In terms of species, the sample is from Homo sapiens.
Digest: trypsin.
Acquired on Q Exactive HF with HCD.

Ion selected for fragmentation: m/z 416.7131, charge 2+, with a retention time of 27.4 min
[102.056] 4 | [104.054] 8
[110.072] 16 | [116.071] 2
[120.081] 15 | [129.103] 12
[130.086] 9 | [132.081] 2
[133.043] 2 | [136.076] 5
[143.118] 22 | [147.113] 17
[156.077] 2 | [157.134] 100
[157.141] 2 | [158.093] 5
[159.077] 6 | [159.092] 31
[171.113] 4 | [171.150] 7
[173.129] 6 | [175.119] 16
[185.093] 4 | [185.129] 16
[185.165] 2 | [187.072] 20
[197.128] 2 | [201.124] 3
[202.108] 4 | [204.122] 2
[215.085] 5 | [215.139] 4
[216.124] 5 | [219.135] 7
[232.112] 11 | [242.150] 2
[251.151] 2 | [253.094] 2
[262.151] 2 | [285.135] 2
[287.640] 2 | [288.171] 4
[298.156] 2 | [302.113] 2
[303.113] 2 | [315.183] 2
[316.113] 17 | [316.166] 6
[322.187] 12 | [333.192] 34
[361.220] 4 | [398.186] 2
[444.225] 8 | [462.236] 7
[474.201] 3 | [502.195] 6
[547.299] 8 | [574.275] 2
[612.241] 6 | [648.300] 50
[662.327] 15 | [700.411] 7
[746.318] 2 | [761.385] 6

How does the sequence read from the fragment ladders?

The neutral mass calculated from the precursor m/z 416.7131 and charge 2+ is 831.412 Da.

The y-ion series, read from the C-terminus, with a start of 19.018 (water plus a proton):
y1 147.113: +128.095 = K
y2 333.192: +186.079 = W
y3 462.236: +129.044 = E
y ion 648.300: +186.064 = a gap that could be W, or A + D, or E + G
y ion 761.385: +113.085 = L/I
End of the y ladder to MH+: 71.03 = A

The b series is read from the N-terminus and starts from a proton (1.007):
b2 185.129: +184.122 = a gap that could be A + L/I
b3 242.150: +57.021 = G

b 242.150 plus y 462.236 differs from the neutral mass plus two protons by 129.04 = E

The matched peptide reads ALGEEWK and has a calculated mass of 831.413 Da. Note that the steps do not separate L from I.

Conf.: very strong, 99%
Ion assignments: 157.134 a_2, 648.300 y_5, 333.192 y_2, 159.092 imm W, 143.118 int. LG-CO, 187.072 int. GE, 147.113 y_1, 316.113 int. GEE, 185.129 b_2, 129.103 y_1-H2O, 130.086 y_1-NH3, 444.225 y_3-H2O, 462.236 y_3, 159.077 int. GE-CO, 761.385 y_6, 316.166 y_2-NH3, 502.195 int. GEEW, 171.113 int. LG, 102.056 imm E, 242.150 b_3, 315.183 y_2-H2O